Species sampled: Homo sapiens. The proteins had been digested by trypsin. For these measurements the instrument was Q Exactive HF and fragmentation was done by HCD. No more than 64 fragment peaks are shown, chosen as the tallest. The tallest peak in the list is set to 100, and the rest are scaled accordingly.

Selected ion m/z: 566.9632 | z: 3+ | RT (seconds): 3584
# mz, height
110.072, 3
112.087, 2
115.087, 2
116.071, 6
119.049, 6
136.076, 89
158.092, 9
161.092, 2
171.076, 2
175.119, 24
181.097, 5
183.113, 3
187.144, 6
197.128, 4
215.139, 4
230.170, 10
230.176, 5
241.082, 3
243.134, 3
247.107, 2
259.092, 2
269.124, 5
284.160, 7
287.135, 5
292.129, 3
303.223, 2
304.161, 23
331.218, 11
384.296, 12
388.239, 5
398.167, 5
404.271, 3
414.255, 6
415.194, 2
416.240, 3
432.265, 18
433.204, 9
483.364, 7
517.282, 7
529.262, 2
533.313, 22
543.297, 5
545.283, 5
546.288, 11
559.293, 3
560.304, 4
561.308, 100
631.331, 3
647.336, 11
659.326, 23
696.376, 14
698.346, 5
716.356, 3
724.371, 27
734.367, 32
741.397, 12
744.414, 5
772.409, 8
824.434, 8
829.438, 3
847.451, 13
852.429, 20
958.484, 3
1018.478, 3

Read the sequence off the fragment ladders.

A neutral mass of 1697.868 Da follows from the precursor at m/z 566.9632 with charge 3+.

y series from the C-terminal end, starting value H2O + H+ (19.018):
y1 175.119: +156.101 = R
y2 304.161: +129.042 = E
y3 433.204: +129.043 = E
y4 546.288: +113.084 = L/I
y5 647.336: +101.048 = T
y6 734.367: +87.031 = S
y7 847.451: +113.084 = L/I
From the last y ion to the whole peptide (MH+): 851.42 = residues not identified by this step

Reading from the N-terminal end, the b series starts at a proton (1.007):
b1 331.218: +330.211 = T with the terminal +229.16
b2 432.265: +101.047 = T
b3 561.308: +129.043 = E
b4 724.371: +163.063 = Y
b5 852.429: +128.058 = Q

Result: (tmt)-TTEYQLSTLEER, 1697.867 Da (calculated). These steps cannot tell L from I.

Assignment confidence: 99%
Fragment ions: R-NH3 immonium = 112.087, Y immonium = 136.076, y1-NH3 = 158.092, y1 = 175.119, int. TL-CO = 187.144, int. TL-H2O = 197.128, int. TL = 215.139, cleaved tag = 230.170, int. EE-H2O = 241.082, int. LE = 243.134, int. EE = 259.092, y2-NH3 = 287.135, int. YQ = 292.129, a1 = 303.223, y2 = 304.161, b1 = 331.218, a2 = 404.271, b2-H2O = 414.255, y3-H2O = 415.194, b2 = 432.265, y3 = 433.204, y4-NH3 = 529.262, a3 = 533.313, b3-H2O = 543.297, y4 = 546.288, b3 = 561.308, y5 = 647.336, a4 = 696.376, y6-H2O = 716.356, b4 = 724.371, y6 = 734.367, a5 = 824.434, y7-H2O = 829.438, y7 = 847.451, b5 = 852.429, y8-NH3 = 958.484